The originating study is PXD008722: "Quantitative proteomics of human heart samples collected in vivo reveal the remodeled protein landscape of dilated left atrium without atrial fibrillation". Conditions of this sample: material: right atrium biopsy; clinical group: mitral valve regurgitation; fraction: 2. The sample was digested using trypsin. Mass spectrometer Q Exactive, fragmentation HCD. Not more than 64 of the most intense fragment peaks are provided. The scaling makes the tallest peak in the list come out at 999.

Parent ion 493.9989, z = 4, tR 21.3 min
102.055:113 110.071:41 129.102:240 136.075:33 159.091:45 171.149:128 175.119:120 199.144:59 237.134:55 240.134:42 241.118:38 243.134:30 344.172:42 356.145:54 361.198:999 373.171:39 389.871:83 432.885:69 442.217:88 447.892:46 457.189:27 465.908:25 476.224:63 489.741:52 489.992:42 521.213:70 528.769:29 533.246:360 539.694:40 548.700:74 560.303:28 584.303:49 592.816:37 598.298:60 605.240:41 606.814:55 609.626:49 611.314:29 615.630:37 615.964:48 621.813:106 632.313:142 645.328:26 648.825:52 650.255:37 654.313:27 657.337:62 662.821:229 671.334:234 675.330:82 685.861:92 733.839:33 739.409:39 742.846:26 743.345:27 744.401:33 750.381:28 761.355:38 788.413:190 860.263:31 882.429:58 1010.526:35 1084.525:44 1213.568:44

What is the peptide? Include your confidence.
KEDTEKERPVEVGDWR, 0.99

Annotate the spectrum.
175.119 [y1], 361.198 [y2], 476.224 [y3], 533.246 [y4], 632.313 [y5], 761.355 [y6], 621.813 [y10(2+)], 685.861 [y11(2+)], 750.381 [y12(2+)], 615.630 [y15(3+)], 373.171 [b3], 606.814 [b10(2+)], 671.334 [b11(2+)], 447.892 [b11(3+)], 344.172 [y2-NH3], 743.345 [y6-H2O], 240.134 [b2-H2O], 241.118 [b2-NH3], 356.145 [b3-NH3], 457.189 [b4-NH3], 598.298 [b10-NH3(2+)], 662.821 [b11-NH3(2+)], 489.741 [precursor-NH3(4+)], 102.055 [imm. E], 159.091 [imm. W], 489.992 [precursor-NH3(4+) iso1], 615.964 [y15(3+) iso1]

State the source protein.
Troponin I, slow skeletal muscle (TNNI1, P19237), residues 147 to 162.

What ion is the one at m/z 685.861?
m/z 685.861 is due to y11(2+), that is, the last 11 residues (KERPVEVGDWR), charge 2+.